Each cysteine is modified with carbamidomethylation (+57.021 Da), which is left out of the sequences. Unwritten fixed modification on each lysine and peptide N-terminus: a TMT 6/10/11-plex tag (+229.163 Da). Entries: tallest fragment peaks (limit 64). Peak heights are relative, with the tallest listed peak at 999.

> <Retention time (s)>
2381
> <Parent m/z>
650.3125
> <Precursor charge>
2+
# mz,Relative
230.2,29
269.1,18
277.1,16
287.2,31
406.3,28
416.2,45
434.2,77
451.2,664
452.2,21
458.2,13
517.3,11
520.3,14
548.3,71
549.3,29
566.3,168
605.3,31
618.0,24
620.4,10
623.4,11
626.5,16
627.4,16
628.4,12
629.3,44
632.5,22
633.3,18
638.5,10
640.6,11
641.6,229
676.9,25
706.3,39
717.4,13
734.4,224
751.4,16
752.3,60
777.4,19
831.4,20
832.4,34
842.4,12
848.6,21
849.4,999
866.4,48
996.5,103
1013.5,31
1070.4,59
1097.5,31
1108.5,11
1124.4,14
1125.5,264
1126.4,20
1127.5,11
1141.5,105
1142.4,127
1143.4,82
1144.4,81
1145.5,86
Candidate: GFNGEDFER - 99%
PTMs: only the fixed ones | Error: +0.8 ppm | Bonds covered: 8 of 8 | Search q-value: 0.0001 | Measured neutral mass: 1298.610 Da
Annotated peaks: 287.2 = b1; 406.3 = a2; 416.2 = b2-H2O; 451.2 = y3; 452.2 = y3 M+1; 566.3 = y4; 605.3 = b4; 641.6 = precursor-H2O(2+); 706.3 = a5; 734.4 = b5; 752.3 = y6; 831.4 = b6-H2O; 832.4 = b6-NH3; 849.4 = b6; 866.4 = y7; 996.5 = b7; 1013.5 = y8; 1097.5 = a8; 1125.5 = b8; 1126.4 = b8 M+1

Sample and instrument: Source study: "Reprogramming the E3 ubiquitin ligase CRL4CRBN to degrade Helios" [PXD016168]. Derived from Homo sapiens. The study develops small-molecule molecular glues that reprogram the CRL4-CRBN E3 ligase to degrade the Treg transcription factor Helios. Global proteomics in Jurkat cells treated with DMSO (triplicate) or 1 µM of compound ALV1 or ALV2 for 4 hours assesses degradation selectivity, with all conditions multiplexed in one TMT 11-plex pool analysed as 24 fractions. Recorded for this sample: run type: fraction series; strain: Jurkat; material: cells; health: T-cell acute lymphoblastic leukemia cell line; time: 4 hours; tmt channels: vehicle (DMSO) x3, ALV1 1 µM, ALV2 1 µM; fraction: 6. Digested with trypsin. Tandem mass spectra were obtained on Orbitrap Fusion Lumos by means of CID fragmentation. Low-resolution MS/MS; allow 0.5 m/z on fragment masses.